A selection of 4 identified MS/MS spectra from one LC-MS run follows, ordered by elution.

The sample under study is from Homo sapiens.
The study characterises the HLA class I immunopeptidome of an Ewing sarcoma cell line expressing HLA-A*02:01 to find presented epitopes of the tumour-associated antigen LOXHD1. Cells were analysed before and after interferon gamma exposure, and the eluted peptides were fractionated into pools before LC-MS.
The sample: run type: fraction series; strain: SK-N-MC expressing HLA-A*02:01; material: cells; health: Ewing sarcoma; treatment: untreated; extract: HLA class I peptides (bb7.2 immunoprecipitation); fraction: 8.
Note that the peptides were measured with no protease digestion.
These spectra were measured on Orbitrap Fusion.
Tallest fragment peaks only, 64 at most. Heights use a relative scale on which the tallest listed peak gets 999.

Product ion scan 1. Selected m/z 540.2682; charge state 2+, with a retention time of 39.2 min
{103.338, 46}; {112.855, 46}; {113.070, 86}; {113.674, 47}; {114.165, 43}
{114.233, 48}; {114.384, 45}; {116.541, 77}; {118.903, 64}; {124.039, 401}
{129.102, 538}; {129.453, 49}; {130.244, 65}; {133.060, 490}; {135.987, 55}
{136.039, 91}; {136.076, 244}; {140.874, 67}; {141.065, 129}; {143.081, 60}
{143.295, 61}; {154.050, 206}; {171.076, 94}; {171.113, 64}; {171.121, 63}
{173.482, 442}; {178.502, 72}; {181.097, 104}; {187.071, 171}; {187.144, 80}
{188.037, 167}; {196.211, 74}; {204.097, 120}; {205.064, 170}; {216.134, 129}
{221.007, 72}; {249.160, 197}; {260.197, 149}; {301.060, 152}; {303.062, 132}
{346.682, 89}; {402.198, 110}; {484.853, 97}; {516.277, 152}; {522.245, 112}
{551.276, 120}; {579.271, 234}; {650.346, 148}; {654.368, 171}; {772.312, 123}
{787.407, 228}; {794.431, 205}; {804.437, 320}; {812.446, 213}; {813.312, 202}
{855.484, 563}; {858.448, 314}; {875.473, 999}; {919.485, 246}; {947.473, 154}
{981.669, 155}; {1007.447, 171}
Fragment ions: 133.06 y1 +N, 204.10 y2 +A, 402.20 y4 +PT, 804.44 y7 +FRV, 875.47 y8 +A, 205.06 b2 +GM(ox), 579.27 b5 +AFR, 947.47 b9, 187.07 y2-17, 787.41 y7-17, 858.45 y8-17, 141.07 b2-64, 812.45 b8-64, 551.28 a5, 919.49 a9, 522.25 internal-M(ox)AFR
Top candidate: GM(ox)AFRVPTAN, probability 0.95

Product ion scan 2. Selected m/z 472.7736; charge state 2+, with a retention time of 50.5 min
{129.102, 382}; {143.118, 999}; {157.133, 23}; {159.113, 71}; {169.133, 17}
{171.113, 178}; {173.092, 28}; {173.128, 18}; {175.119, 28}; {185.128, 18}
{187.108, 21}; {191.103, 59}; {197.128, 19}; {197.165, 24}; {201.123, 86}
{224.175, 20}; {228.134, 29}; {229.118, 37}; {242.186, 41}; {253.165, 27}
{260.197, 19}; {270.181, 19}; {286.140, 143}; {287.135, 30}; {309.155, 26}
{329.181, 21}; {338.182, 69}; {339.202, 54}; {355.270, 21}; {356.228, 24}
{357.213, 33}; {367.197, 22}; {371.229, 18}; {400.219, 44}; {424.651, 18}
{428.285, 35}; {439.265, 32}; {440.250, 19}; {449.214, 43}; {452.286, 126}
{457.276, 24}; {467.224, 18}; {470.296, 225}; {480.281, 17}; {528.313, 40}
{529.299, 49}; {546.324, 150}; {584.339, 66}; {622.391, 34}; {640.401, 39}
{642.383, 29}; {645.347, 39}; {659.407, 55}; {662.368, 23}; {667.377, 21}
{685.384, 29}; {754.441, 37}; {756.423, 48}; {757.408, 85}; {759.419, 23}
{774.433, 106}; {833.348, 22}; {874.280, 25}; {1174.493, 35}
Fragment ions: 191.10 y2 +TA, 546.32 y5 +KLN, 659.41 y6 +I, 774.43 y7 +D, 171.11 b2 +GL, 286.14 b3 +D, 640.40 b6 +IKL, 754.44 b7 +N, 173.09 y2-18, 287.14 y3-18, 400.22 y4-18, 528.31 y5-18, 529.30 y5-17, 642.38 y6-17, 756.42 y7-18, 757.41 y7-17, 622.39 b6-18, 143.12 a2, 201.12 internal-LD-28, 228.13 internal-LN, 229.12 internal-LD, 242.19 internal-IK, 329.18 internal-LNT, 355.27 internal-IKL, 356.23 internal-KLN, 357.21 internal-DIK, 457.28 internal-KLNT, 470.30 internal-LDIK
Top candidate: GLDIKLNTA, probability 0.95

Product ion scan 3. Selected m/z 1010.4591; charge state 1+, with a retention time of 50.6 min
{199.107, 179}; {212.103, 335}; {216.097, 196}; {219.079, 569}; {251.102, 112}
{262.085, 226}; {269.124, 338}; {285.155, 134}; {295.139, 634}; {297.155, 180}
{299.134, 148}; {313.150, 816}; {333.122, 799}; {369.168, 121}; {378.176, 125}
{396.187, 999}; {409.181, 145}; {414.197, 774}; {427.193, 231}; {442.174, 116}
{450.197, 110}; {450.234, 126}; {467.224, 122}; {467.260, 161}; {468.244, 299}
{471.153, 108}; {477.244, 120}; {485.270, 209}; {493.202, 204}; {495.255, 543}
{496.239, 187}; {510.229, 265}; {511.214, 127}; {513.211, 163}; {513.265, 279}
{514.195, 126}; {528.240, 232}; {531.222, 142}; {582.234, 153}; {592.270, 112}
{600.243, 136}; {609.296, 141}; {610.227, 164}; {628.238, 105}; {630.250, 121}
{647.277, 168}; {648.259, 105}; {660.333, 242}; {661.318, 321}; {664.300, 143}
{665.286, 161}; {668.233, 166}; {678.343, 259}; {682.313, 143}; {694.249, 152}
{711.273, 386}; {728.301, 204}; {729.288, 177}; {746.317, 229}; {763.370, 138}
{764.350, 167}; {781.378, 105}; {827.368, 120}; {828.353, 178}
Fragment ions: 678.34 y6, 219.08 b2 +AM(ox), 333.12 b3 +N, 531.22 b5 +PT, 746.32 b7 +NT, 660.33 y6-18, 661.32 y6-17, 269.12 b3-64, 467.22 b5-64, 513.21 b5-18, 514.20 b5-17, 628.24 b6-17, 682.31 b7-64, 728.30 b7-18, 729.29 b7-17, 781.38 b8-64, 827.37 b8-18, 828.35 b8-17, 295.14 internal-NPT-18, 313.15 internal-NPT, 414.20 internal-PTNT, 427.19 internal-NPTN, 513.27 internal-PTNTV
Top candidate: AM(ox)NPTNTVF, probability 0.99

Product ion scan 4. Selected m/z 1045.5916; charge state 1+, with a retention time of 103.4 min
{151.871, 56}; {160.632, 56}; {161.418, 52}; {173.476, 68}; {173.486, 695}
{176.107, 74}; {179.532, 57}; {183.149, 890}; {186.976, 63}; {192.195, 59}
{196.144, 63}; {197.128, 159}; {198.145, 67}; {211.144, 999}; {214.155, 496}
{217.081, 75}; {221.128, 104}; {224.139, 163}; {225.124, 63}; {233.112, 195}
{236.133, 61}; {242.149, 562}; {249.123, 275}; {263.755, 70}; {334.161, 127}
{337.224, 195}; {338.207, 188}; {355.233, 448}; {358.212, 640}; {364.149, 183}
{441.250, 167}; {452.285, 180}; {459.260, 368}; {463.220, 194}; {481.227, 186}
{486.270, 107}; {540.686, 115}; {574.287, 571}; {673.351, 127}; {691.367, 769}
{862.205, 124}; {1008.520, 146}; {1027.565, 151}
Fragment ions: 233.11 y2 +DV, 334.16 y3 +T, 481.23 y4 +F, 691.37 y6 +PI, 242.15 b2 +QL, 355.23 b3 +I, 452.29 b4 +P, 463.22 y4-18, 673.35 y6-18, 214.16 a2, 358.21 internal-PIF, 364.15 internal-FTD, 459.26 internal-PIFT, 574.29 internal-PIFTD
Top candidate: QLIPIFTDV, probability 0.98